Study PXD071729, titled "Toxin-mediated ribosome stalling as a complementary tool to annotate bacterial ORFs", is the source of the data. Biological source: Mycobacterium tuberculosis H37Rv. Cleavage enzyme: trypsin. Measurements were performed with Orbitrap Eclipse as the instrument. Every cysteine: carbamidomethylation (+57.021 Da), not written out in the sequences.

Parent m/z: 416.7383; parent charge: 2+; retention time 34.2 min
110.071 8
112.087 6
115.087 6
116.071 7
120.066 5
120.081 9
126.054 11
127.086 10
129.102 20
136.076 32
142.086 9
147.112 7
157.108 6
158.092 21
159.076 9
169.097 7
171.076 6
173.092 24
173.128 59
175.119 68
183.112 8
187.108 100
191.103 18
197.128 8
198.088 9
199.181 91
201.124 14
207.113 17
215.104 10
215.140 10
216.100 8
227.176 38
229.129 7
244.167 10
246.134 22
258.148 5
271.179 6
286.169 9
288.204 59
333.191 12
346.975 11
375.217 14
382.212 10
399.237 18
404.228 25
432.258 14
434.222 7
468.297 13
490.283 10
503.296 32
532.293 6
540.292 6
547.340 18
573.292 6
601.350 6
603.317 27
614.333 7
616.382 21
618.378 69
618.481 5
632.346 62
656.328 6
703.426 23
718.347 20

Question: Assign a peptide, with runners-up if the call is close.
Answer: DVAFRPK
Confidence: highly likely, 85%
Other possibilities: something else (less likely, 15%)

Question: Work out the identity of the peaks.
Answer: 187.108 = a2; 618.378 = y5; 129.102 = y1-18; 547.340 = y4; 215.104 = b2; 244.167 = y2; 120.081 = immonium F; 147.112 = y1; 601.350 = y5-17; 112.087 = immonium R-17; 258.148 = a3

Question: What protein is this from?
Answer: Haloalkane dehalogenase 2 (dhmA2, P9WMS1), residues 238 to 244.